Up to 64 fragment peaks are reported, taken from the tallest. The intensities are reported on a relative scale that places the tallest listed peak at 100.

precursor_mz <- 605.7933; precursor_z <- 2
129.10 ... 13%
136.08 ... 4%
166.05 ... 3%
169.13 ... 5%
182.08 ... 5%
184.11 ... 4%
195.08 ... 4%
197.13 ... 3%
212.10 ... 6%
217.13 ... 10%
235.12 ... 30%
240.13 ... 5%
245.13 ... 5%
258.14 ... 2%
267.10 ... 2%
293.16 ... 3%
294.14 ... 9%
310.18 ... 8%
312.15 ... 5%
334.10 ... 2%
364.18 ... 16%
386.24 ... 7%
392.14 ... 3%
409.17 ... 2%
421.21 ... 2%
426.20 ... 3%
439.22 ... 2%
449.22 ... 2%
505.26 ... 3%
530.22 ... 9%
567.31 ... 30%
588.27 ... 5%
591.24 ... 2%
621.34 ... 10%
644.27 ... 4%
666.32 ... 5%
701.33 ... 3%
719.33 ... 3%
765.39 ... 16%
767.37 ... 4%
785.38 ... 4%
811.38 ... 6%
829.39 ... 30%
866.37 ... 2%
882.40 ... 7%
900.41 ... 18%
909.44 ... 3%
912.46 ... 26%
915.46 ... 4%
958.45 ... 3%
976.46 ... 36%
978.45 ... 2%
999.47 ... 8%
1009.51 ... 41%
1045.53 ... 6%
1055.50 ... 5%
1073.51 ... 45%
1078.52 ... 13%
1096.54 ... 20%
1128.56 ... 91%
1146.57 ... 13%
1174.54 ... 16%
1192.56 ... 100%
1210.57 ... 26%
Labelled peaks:
y1 +M[+15.9949] 166.05
y2 +T 267.10
y4 +AA 409.17
y6 +TR 666.32
y7 +Y 829.39
y8 +F 976.46
y9 +P 1073.51
b2 +HP 235.12
y7-CH4SO 765.39
y8-CH4SO 912.46
y8-H2O 958.45
y9-CH4SO 1009.51
y9-H2O 1055.50
b3-H2O 364.18
b6-NH3 785.38
p 1210.57
imm. Y 136.08
Top hit: HPFYTRAATM[+15.9949], near certain, 99%
Elemental formula: C54H79N15O15S; Precursor error: +9.9 ppm; Bonds covered: 7 of 9; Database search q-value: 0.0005; Source protein: Protein BTG1 (BTG1, P62324); Residues: 2-11; Taxon: Homo sapiens; Measured neutral mass: 1209.572 Da

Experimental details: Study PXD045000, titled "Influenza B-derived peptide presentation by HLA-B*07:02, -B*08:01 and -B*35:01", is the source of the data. The sample analysed here came from Homo sapiens. Sample conditions: strain: C1R.B*35:01; material: B-lymphoblastoid cells; genotype: transfected with HLA-B*35:01; treatment: uninfected; extract: HLA class I peptides immunopurified with W6/32 antibody; fraction: pool 4. No protease digestion was performed before the peptides were measured. Mass spectrometer used: Q Exactive.